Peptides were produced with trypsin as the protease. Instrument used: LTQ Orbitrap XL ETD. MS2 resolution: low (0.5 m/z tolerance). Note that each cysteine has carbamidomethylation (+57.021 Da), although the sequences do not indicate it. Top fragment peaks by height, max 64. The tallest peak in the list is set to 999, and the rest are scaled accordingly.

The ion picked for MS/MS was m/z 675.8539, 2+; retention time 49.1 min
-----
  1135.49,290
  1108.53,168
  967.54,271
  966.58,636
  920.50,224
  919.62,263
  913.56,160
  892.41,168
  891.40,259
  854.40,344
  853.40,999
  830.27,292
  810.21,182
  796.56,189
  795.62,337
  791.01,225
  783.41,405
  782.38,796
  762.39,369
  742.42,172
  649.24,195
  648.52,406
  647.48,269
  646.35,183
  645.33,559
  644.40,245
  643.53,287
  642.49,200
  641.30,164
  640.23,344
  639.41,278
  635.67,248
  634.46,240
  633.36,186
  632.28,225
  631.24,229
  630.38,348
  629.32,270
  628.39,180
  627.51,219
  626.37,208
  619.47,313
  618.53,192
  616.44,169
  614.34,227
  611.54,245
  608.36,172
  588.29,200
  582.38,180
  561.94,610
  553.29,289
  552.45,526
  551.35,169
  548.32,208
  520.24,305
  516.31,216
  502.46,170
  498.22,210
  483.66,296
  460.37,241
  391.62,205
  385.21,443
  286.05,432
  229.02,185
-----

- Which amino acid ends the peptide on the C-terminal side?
  R = arginine.

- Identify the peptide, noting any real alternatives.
  1) (+42.01)-ADGVIAHEEVLR: 0.99

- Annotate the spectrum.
  853.40 -> y7; 782.38 -> y6; 966.58 -> y8; 561.94 -> y10^2; 645.33 -> y5; 385.21 -> b4; 286.05 -> b3; 783.41 -> y6 M+1; 854.40 -> y7 M+1; 619.47 -> y11^2; 967.54 -> y8 M+1; 516.31 -> y4; 498.22 -> b5; 229.02 -> b2; 646.35 -> y5 M+1; 551.35 -> b6-18

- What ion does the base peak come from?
  m/z 853.40 is identified as y7, representing the last 7 residues (AHEEVLR), charge 1+.

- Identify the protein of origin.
  LisH domain-containing protein (TCDM_07619, V5B9I2), residues 2 to 13.

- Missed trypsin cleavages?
  Zero missed sites.

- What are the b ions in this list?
  b2, b3, b4 and b5.